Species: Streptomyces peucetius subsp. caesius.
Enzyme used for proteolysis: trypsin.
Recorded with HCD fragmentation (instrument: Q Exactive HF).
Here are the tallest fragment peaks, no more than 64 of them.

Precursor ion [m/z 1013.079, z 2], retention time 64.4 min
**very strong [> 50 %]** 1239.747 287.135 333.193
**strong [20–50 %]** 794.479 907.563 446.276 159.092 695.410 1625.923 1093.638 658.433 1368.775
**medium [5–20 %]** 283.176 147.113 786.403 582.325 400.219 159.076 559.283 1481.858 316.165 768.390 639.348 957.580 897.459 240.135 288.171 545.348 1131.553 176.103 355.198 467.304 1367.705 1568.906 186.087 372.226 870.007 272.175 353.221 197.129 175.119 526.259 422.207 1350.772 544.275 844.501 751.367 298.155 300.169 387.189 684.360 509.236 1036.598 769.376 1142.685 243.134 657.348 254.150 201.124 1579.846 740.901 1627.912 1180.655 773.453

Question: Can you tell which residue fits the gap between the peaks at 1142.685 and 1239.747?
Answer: The residue mass of proline (P) is 97.053, which matches the gap of 97.062.

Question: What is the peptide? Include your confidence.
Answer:
1) TGQIGSLEPGKLADLVLWK: confident

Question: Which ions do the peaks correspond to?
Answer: 147.113 is y1 | 159.076 is b2 | 159.092 is imm W | 186.087 is internal-GQ | 201.124 is internal-SL | 243.134 is internal-LE | 272.175 is internal-LW-28 | 283.176 is internal-PGK | 287.135 is b3 | 300.169 is internal-LW | 316.165 is y2-17 | 333.193 is y2 | 372.226 is a4 | 387.189 is internal-GSLE | 400.219 is b4 | 446.276 is y3 | 526.259 is b6-18 | 544.275 is b6 | 545.348 is y4 | 582.325 is b12-18^2+ | 639.348 is b7-18 | 657.348 is b7 | 658.433 is y5 | 684.360 is b14^2+ | 740.901 is b15^2+ | 768.390 is b8-18 | 769.376 is b8-17 | 773.453 is y6 | 786.403 is b8 | 844.501 is y7 | 870.007 is y16^2+ | 957.580 is y8 | 1142.685 is y10 | 1239.747 is y11 | 1350.772 is y12-18 | 1367.705 is b14 | 1368.775 is y12 | 1481.858 is y13 | 1568.906 is y14 | 1579.846 is b16 | 1625.923 is y15

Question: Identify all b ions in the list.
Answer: b2, b3, b4, b6, b7, b8, b14, b15 and b16.

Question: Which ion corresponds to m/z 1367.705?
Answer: Ion b14 is the peak at m/z 1367.705: the first 14 residues (TGQIGSLEPGKLAD), charge 1+.

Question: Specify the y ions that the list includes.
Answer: y1, y2, y3, y4, y5, y6, y7, y8, y10, y11, y12, y13, y14, y15 and y16.